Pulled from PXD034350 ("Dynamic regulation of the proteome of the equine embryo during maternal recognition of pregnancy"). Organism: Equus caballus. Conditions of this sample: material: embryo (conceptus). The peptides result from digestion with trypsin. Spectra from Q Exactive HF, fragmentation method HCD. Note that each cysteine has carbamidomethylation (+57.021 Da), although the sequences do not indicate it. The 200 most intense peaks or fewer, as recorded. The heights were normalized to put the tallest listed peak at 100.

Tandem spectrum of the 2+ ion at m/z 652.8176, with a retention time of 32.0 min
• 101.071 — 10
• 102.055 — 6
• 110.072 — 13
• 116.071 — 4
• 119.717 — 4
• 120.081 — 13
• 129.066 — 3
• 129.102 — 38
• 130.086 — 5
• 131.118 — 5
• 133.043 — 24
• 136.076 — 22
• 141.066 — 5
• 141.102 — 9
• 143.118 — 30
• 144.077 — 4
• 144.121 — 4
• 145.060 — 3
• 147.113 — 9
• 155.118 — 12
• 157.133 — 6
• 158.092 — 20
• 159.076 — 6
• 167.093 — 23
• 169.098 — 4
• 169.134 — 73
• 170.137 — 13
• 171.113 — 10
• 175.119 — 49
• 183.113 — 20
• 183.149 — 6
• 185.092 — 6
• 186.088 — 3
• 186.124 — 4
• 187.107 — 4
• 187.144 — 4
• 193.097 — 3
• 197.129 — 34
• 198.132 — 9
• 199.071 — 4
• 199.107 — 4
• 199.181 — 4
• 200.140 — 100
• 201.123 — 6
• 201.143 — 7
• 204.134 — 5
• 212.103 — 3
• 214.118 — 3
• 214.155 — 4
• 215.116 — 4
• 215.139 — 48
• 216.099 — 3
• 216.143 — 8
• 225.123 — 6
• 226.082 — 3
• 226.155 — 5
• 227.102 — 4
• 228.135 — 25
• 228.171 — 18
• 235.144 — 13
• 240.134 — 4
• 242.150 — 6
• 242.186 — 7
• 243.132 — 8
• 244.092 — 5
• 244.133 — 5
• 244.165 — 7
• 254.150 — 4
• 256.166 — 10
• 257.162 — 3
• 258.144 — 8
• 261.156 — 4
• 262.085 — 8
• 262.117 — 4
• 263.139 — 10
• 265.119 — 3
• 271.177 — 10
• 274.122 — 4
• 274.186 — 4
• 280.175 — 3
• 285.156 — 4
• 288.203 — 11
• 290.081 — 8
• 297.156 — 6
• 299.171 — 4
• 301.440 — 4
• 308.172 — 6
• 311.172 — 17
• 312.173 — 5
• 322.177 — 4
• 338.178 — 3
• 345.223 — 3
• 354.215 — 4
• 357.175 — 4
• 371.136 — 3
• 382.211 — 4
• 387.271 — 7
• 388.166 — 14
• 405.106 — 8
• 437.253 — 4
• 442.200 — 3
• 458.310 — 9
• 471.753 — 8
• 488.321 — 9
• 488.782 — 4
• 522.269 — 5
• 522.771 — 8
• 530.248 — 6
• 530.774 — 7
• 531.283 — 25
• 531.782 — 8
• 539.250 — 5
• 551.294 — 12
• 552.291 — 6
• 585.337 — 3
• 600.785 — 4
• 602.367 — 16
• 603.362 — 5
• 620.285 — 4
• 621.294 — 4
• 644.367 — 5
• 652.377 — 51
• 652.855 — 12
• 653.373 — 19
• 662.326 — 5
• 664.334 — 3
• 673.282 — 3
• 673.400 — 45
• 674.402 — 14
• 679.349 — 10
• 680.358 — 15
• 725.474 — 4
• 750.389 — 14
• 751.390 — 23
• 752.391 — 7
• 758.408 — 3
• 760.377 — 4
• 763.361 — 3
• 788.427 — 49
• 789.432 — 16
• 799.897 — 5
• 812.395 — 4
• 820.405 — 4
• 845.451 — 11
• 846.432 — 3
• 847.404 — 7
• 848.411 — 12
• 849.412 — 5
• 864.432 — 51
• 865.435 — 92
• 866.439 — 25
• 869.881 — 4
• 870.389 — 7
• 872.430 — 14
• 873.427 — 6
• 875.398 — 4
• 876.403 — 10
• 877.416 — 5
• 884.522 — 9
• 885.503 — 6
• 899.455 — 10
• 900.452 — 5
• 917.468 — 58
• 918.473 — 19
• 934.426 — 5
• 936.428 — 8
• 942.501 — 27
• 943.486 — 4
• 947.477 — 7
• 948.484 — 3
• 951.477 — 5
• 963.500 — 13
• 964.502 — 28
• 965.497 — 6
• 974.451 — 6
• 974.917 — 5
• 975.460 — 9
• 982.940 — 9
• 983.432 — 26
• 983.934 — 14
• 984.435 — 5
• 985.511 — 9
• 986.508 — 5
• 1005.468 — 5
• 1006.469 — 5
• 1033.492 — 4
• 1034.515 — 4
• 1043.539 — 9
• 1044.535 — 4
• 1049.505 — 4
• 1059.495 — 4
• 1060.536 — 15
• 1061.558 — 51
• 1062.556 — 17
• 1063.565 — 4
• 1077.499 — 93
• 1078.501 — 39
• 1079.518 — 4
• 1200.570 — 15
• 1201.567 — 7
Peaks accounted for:
200.140,a(2)
1077.499,y(9)
917.468,y(8)
788.427,y(7)
175.119,y(1)
673.400,y(6)
1078.501,y(9) 13C
228.135,b(2)
133.043,immonium C(cam)
158.092,y(1)-NH3
918.473,y(8) 13C
602.367,y(5)
789.432,y(7) 13C
388.166,b(3)
674.402,y(6) 13C
288.203,y(2)
271.177,y(2)-NH3
899.455,y(8)-H2O
488.321,y(4)
405.106,internal-CED
201.143,a(2) 13C
387.271,y(3)
102.055,immonium E
530.248,y(9)-H2O^2+
539.250,y(9)^2+
900.452,y(8)-H2O 13C
1059.495,y(9)-H2O
371.136,b(3)-NH3
585.337,y(5)-NH3
Assignment: NLCEDANTVLR
Estimated probability: 0.99
Other possibilities: none
Formula: C52H89N17O20S
Monoisotopic mass: 1303.6190 Da
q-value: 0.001
Protein's organism: Equus caballus
Stretches of unproven order: N1-L2